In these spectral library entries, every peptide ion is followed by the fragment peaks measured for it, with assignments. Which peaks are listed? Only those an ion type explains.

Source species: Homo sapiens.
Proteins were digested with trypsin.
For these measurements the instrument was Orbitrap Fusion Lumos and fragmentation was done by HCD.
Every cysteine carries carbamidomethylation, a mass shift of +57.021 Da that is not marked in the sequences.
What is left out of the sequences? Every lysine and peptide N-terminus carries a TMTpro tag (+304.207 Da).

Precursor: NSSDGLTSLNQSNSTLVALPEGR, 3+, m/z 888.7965
175.119 6 y1
227.103 4 internal-PE
232.140 24 y2
243.109 7 internal-NQ
330.141 3 internal-NQS
419.258 7 b1
441.209 10 y4-17
458.236 100 y4
506.290 5 b2
571.320 28 y5
593.323 6 b3
642.357 40 y6
708.349 20 b4
741.426 28 y7
765.371 36 b5
850.460 9 a6
854.510 14 y8
878.455 40 b6
955.557 10 y9
961.491 7 b7-18
979.502 27 b7
1042.589 12 y10
1048.523 20 b8-18
1066.534 18 b8
1151.621 3 a9
1156.632 14 y11
1161.608 12 b9-18
1179.618 20 b9
1226.645 3 y12-17
1243.664 21 y12
1293.661 14 b10
1354.700 4 y13-17
1371.724 7 y13
1421.720 8 b11
1468.743 5 y14-17
1485.765 12 y14
1486.767 13 y14 iso1
Match confidence: confident